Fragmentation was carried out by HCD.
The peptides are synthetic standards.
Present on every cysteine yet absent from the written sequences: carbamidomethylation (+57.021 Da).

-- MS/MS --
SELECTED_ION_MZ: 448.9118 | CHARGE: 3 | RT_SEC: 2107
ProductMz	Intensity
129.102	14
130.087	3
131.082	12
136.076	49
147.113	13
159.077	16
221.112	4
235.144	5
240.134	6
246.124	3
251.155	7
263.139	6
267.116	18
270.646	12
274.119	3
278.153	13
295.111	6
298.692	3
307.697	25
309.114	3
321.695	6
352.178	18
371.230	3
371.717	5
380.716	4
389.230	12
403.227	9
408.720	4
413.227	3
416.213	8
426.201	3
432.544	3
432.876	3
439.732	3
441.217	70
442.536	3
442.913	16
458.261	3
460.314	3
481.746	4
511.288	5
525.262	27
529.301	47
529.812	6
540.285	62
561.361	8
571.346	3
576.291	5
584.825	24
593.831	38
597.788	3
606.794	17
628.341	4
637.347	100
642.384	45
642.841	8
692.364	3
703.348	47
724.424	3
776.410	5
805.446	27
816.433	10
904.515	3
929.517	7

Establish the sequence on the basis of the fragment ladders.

The neutral mass is 1343.714 Da for the 3+ precursor at m/z 448.9118.

y series from the C-terminal end, starting value H2O + H+ (19.018):
y1 147.113: +128.095 = K
y2 278.153: +131.040 = M
y3 441.217: +163.064 = Y
y4 540.285: +99.068 = V
y5 703.348: +163.063 = Y
y6 816.433: +113.085 = L/I
y7 929.517: +113.084 = L/I
Delta (MH+ - last y): 415.20 = a gap of unknown composition

Beginning at a proton (1.007), read the b ions from the N-terminus:
b2 159.077: +158.070 = maybe A + S, or G + T; order not shown
b4 416.213: +257.136 = maybe A + W, or E + K, or R + T; order not shown
b5 529.301: +113.088 = L/I
b6 642.384: +113.083 = L/I
b7 805.446: +163.062 = Y
b8 904.515: +99.069 = V
Last b -> MH+ - H2O (whole peptide): 422.20 = a gap of unknown composition

From these steps alone: (158.070 Da)(257.136 Da)LLYVYMK. L stands for leucine or isoleucine, which have the same mass.

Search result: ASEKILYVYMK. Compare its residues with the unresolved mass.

Gap 158.070 -> AS (158.069)
Gap 257.136 -> EK (257.138)
The whole peptide comes to 1343.716 Da, against 1343.714 measured.

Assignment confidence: near certain
Matched peaks: y1 = 147.113; y2 = 278.153; y3 = 441.217; y3(2+) = 221.112; y4 = 540.285; y4(2+) = 270.646; y5 = 703.348; y5(2+) = 352.178; y6 = 816.433; y6(2+) = 408.720; y7 = 929.517; y9(2+) = 593.831; y10(2+) = 637.347; b2 = 159.077; b4 = 416.213; b5 = 529.301; b6 = 642.384; b6(2+) = 321.695; b7 = 805.446; b7(2+) = 403.227; b8 = 904.515; y1-18 = 129.102; y1-17 = 130.087; y9-18(2+) = 584.825; y10-18(2+) = 628.341; b5-18 = 511.288; a2 = 131.082; prec-18(3+) = 442.913; int YV-28 = 235.144; int YV = 263.139; int YM-28 = 267.116; int YM = 295.111; int EKI = 371.230; int YVY = 426.201; int SEKI = 458.261; Y immonium = 136.076